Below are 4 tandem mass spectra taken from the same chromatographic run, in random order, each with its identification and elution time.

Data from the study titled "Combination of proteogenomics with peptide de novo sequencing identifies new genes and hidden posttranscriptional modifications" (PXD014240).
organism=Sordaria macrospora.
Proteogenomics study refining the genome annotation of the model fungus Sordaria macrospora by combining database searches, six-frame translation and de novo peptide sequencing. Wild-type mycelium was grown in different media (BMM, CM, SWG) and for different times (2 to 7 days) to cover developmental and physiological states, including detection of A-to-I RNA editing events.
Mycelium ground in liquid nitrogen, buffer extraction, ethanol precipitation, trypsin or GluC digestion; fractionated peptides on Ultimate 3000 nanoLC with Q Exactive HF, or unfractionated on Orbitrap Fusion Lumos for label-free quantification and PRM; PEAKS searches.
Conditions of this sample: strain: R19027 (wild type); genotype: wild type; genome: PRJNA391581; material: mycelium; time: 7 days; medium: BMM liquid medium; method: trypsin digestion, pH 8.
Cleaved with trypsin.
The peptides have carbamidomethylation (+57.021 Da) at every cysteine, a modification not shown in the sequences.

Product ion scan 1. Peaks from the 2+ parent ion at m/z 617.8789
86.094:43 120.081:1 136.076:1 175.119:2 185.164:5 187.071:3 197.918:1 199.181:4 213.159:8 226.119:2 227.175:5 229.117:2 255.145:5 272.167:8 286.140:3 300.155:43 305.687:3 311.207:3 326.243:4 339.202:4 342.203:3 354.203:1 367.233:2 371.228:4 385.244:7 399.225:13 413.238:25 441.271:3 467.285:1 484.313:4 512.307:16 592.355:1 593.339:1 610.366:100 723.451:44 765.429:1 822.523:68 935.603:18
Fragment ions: 86.09 -> L/I immonium, 175.12 -> y_1, 185.16 -> int. IV-CO, 187.07 -> b_2, 199.18 -> int. II-CO, 213.16 -> int. IV, 226.12 -> int. PAG, 227.18 -> int. II, 229.12 -> int. DI, 255.15 -> y_2-NH3, 300.16 -> b_3, 305.69 -> y_6++, 326.24 -> int. IIV, 339.20 -> int. IPAG, 342.20 -> int. DII, 385.24 -> a_4, 413.24 -> b_4, 441.27 -> int. DIIV, 484.31 -> a_5, 512.31 -> b_5, 593.34 -> y_6-NH3, 610.37 -> y_6, 723.45 -> y_7, 822.52 -> y_8, 935.60 -> y_9
Best hit: ADIIVIPAGIPR
Chance of being right: 99%
Retention time: 71.3 min

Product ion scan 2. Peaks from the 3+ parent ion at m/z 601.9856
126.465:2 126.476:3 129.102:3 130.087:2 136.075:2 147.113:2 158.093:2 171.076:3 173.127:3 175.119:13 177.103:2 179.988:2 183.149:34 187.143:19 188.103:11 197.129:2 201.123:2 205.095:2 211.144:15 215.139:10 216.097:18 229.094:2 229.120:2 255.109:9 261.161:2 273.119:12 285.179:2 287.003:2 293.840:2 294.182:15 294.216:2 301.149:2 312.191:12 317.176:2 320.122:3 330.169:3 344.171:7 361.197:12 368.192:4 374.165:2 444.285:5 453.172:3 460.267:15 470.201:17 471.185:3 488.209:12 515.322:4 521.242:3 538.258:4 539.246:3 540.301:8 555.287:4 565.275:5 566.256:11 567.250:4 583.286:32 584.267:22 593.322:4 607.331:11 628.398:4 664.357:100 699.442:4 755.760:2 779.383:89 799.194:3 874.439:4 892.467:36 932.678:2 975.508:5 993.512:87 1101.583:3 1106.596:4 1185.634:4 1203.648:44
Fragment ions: 158.09 -> y_1-NH3, 175.12 -> y_1, 177.10 -> int. GF-CO, 183.15 -> int. IP-CO, 187.14 -> int. TI-CO, 188.10 -> a_2, 197.13 -> int. TI-H2O, 201.12 -> int. LD-CO, 205.10 -> int. GF, 211.14 -> int. IP, 215.14 -> int. TI, 216.10 -> b_2, 229.12 -> int. LD, 255.11 -> b_3-H2O, 273.12 -> b_3, 294.18 -> int. TIP-H2O, 312.19 -> int. TIP, 320.12 -> int. DGF, 344.17 -> y_2-NH3, 361.20 -> y_2, 374.17 -> int. TGNT, 460.27 -> y_3, 470.20 -> b_5-H2O, 471.19 -> b_5-NH3, 488.21 -> b_5, 540.30 -> int. PITLD, 583.29 -> b_6-H2O, 584.27 -> b_6-NH3, 593.32 -> y_10-H2O++, 607.33 -> y_4, 664.36 -> y_5, 779.38 -> y_6, 892.47 -> y_7, 975.51 -> y_8-H2O, 993.51 -> y_8, 1106.60 -> y_9, 1185.63 -> y_10-H2O, 1203.65 -> y_10
Best hit: NTGNTIPITLDGFVWR
Chance of being right: 99%
Retention time: 87.4 min

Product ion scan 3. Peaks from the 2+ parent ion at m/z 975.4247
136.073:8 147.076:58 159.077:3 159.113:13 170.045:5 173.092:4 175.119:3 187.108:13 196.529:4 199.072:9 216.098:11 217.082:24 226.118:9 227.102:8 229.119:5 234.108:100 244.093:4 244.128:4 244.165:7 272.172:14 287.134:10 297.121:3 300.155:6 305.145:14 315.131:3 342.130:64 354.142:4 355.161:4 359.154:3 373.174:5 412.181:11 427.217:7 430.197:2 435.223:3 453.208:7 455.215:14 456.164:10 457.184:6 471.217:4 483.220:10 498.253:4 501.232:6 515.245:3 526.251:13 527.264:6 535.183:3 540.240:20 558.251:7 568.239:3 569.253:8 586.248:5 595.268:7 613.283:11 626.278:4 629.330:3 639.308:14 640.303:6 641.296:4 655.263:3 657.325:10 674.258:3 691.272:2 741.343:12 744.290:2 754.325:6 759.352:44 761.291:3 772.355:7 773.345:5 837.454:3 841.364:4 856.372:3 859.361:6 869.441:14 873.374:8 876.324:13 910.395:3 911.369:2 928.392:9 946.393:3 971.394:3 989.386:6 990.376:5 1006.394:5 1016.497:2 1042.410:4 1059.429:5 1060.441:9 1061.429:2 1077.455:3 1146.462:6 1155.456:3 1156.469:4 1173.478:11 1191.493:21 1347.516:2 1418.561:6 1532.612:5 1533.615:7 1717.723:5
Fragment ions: 147.08 -> y_1, 159.08 -> int. AS, 159.11 -> a_2, 187.11 -> b_2, 216.10 -> y_2-H2O, 217.08 -> y_2-NH3, 227.10 -> int. PE, 229.12 -> int. VE, 234.11 -> y_2, 244.09 -> int. EGG, 287.13 -> y_3-H2O, 300.16 -> int. DLA, 305.15 -> y_3, 315.13 -> int. EGGA, 342.13 -> int. PED, 355.16 -> b_4-H2O, 359.15 -> int. GVDS, 373.17 -> b_4, 412.18 -> b_5-H2O, 430.20 -> b_5, 455.22 -> int. PEDL, 483.22 -> b_6-H2O, 501.23 -> b_6, 515.25 -> y_5-H2O, 526.25 -> int. PEDLA, 540.24 -> b_7-H2O, 558.25 -> b_7, 613.28 -> int. PEDLAS, 639.31 -> b_8-H2O, 657.33 -> b_8, 741.34 -> y_7-H2O, 754.33 -> b_9-H2O, 759.35 -> y_7, 772.36 -> b_9, 841.36 -> b_10-H2O, 856.37 -> y_8-NH3, 928.39 -> b_11-H2O, 946.39 -> b_11, 1059.43 -> b_12-H2O, 1077.46 -> b_12, 1173.48 -> b_13-H2O, 1191.49 -> b_13, 1532.61 -> b_16, 1533.62 -> b_16 M+1
Best hit: SVEGGAGVDSSMNPEDLASQ
Chance of being right: 99%
Retention time: 57.5 min

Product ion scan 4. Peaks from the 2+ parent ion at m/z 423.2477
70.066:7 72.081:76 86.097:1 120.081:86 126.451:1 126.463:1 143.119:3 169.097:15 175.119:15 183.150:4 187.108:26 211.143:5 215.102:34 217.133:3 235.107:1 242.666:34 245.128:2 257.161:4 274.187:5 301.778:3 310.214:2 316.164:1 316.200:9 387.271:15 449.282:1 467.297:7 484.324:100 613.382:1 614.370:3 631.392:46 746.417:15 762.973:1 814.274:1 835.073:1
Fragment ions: 70.07 -> P immonium, 72.08 -> V immonium, 86.10 -> L/I immonium, 120.08 -> F immonium, 175.12 -> y_1, 183.15 -> int. PI-CO, 187.11 -> a_2, 211.14 -> int. PI, 215.10 -> b_2, 217.13 -> int. FP-CO, 242.67 -> y_4++, 245.13 -> int. FP, 257.16 -> y_2-NH3, 274.19 -> y_2, 310.21 -> int. PIV, 316.20 -> y_5++, 387.27 -> y_3, 467.30 -> y_4-NH3, 484.32 -> y_4, 614.37 -> y_5-NH3, 631.39 -> y_5, 746.42 -> y_6
Best hit: VDFPIVR
Chance of being right: 99%
Retention time: 48.3 min